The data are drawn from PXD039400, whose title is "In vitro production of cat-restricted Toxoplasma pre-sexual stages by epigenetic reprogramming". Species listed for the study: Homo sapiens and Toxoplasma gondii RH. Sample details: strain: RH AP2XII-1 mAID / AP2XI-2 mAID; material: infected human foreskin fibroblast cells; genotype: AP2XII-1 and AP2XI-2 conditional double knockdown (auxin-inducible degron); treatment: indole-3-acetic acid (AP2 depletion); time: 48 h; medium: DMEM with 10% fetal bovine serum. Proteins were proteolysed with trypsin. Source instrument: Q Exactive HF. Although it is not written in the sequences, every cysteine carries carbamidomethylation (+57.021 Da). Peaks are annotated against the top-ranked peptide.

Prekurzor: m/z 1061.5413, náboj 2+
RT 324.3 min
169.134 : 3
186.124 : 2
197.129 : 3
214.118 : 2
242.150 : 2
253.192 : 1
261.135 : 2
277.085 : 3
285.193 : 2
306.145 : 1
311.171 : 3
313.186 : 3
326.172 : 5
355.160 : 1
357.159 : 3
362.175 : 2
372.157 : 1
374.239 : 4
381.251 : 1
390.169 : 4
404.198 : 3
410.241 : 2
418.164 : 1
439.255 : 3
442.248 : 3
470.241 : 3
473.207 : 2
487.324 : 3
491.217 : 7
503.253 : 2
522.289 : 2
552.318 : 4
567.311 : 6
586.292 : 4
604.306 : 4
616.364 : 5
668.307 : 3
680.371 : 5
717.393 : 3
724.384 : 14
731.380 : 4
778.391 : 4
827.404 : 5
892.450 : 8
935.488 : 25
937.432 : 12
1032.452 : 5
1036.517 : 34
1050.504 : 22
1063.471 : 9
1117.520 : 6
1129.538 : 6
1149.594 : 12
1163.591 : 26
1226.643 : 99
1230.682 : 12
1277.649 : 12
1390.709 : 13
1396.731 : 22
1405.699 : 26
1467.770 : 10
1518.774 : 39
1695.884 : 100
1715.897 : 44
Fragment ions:
  374.239 y4
  487.324 y5
  616.364 y6
  731.380 y7
  935.488 y9
  1050.504 y10
  1163.591 y11
  1405.699 y13
  1518.774 y14
  362.175 b3
  491.217 b4
  604.306 b5
  717.393 b6
  197.129 b2-H2O
  473.207 b4-H2O
  586.292 b5-H2O
  242.150 int(LGA)
  372.157 int(LM(ox)E-H2O)
  390.169 int(LM(ox)E)
  503.253 int(LM(ox)EL)
Leading candidate: TLM(ox)ELLNQLDGFDELGAVK [high]
Modified residues: oxidation on M3
Molecular formula: C93H152N22O32S
Precursor error: +0.8 ppm
Backbone bonds with an ion: 11 of 18
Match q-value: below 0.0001
Species: Toxoplasma gondii
Precursor neutral mass: 2121.068 Da
Residues whose order the peaks leave open: T1-M3, N7-Q8, G11-F12, G16-K19